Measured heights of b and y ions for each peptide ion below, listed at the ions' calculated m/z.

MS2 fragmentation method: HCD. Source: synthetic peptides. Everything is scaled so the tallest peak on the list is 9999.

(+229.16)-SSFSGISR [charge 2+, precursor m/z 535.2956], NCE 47
175.119 9999 = y1
262.151 1300 = y2
317.202 1400 = b1
375.235 300 = y3
404.234 3000 = b2
432.257 600 = y4
519.289 1000 = y5
551.303 2099 = b3
638.335 2700 = b4
666.357 600 = y6
695.356 5800 = b5
753.389 700 = y7
808.440 400 = b6

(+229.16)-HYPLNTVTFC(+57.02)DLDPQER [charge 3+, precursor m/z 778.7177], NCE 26
175.119 952 = y1
314.176 595 = b3++
367.229 595 = b1
370.718 1071 = b4++
427.740 3332 = b5++
478.264 6069 = b6++
516.724 1310 = y8++
527.798 2024 = b7++
529.273 9999 = y4
530.292 4880 = b2
578.322 2380 = b8++
644.300 2976 = y5
740.429 1786 = b4
789.385 2024 = b11++
854.472 1666 = b5
872.411 2619 = y7
903.440 1666 = b13++
955.520 714 = b6
1032.442 3808 = y8
1054.588 1904 = b7
1155.636 476 = b8
1179.510 2142 = y9
1280.558 4523 = y10

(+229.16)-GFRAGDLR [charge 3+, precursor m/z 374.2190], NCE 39
175.119 3200 = y1
287.192 1500 = b1
288.203 9999 = y2
295.684 800 = b3++
359.714 400 = b5++
403.230 300 = y3
417.227 5497 = b6++
417.733 2099 = y7++
434.260 1100 = b2
460.251 700 = y4
473.769 100 = b7++
531.289 800 = y5

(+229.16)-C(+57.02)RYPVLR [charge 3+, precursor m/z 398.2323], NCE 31
175.119 7597 = y1
242.666 2099 = y4++
273.655 6899 = b2++
288.203 2400 = y2
324.197 300 = y5++
355.186 1999 = b3++
387.271 2099 = y3
390.201 1400 = b1
402.248 200 = y6++
403.713 800 = b4++
453.247 5000 = b5++
484.324 9999 = y4
509.789 3601 = b6++
546.302 200 = b2
647.388 2600 = y5
905.486 500 = b5

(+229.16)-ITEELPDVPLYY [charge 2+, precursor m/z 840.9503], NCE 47
182.081 500 = y1
343.254 2300 = b1
345.145 700 = y2
444.302 1500 = b2
573.345 4199 = b3
702.387 9999 = b4
815.471 3999 = b5
1027.551 4299 = b7
1126.619 200 = b8

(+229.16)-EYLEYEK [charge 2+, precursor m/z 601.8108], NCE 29
147.113 3899 = y1
276.155 1800 = y2
359.213 900 = b1
439.219 2700 = y3
522.276 1400 = b2
568.261 200 = y4
635.360 2600 = b3
764.403 9999 = b4
927.466 4899 = b5
1056.509 5000 = b6

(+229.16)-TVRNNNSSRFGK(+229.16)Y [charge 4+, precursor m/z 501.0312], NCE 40
182.081 3100 = y1
293.697 4099 = b3++
331.218 7001 = b1
350.719 1400 = b4++
372.218 300 = y4++
407.740 2300 = b5++
420.232 3899 = b9+++
430.286 6401 = b2
434.565 300 = y9+++
450.269 1400 = y5++
464.762 4399 = b6++
469.255 300 = b10+++
488.262 800 = b11+++
493.785 4899 = y6++
508.278 3899 = b7++
537.301 8900 = y7++
539.339 4499 = y2
551.794 5097 = b8++
557.636 1500 = y12+++
586.387 500 = b3
594.322 7099 = y8++
596.361 9999 = y3
651.344 3100 = y9++
708.365 3100 = y10++
731.889 1999 = b11++
743.429 5600 = y4

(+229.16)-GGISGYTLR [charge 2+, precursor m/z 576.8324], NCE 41
175.119 9999 = y1
287.192 1100 = b1
288.203 1300 = y2
344.213 1999 = b2
389.251 500 = y3
457.297 2700 = b3
544.329 2600 = b4
552.314 300 = y4
601.351 8798 = b5
609.336 900 = y5
696.367 1400 = y6
764.414 5400 = b6
809.452 400 = y7
865.462 2800 = b7
866.473 1200 = y8

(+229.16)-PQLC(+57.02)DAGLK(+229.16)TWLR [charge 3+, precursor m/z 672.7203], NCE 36
175.119 4599 = y1
288.203 400 = y2
455.282 1300 = b2
466.798 200 = y5++
474.282 200 = y3
523.340 300 = y6++
551.850 500 = y7++
568.366 1000 = b3
575.330 600 = y4
587.369 9999 = y8++
644.882 1100 = y9++
721.416 1700 = b9++
724.898 800 = y10++
728.396 500 = b4
771.939 1500 = b10++
781.440 700 = y11++
843.423 5698 = b5
845.469 800 = y12++
864.979 1500 = b11++
914.460 400 = b6
921.521 2600 = b12++
971.482 900 = b7
1084.566 300 = b8
1102.693 400 = y7
1173.731 700 = y8
1288.757 300 = y9
1448.788 300 = y10
1561.872 300 = y11

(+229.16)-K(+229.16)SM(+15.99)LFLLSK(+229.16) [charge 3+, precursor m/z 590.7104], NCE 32
376.276 2500 = y1
411.251 2500 = b3++
463.308 9999 = y2
467.793 4167 = b4++
541.328 7499 = b5++
576.392 9164 = y3
597.870 9999 = b6++
654.412 4167 = b7++
689.476 5000 = y4
697.928 833 = b8++
836.544 2500 = y5

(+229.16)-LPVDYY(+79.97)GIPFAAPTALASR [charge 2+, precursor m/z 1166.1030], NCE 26
175.119 600 = y1
262.151 300 = y2
333.188 1000 = y3
343.254 9999 = b1
446.272 700 = y4
539.375 2500 = b3
654.402 7201 = b4
715.410 4099 = y7
786.447 1600 = y8
817.466 700 = b5
857.484 1100 = y9
994.979 2700 = y18++
1101.605 7299 = y11
1230.601 4599 = b8
1271.711 700 = y13
1474.722 500 = b10
1514.740 600 = y14
1545.759 500 = b11
1616.796 1300 = b12
1677.804 3200 = y15
1792.831 900 = y16
1988.952 2700 = y18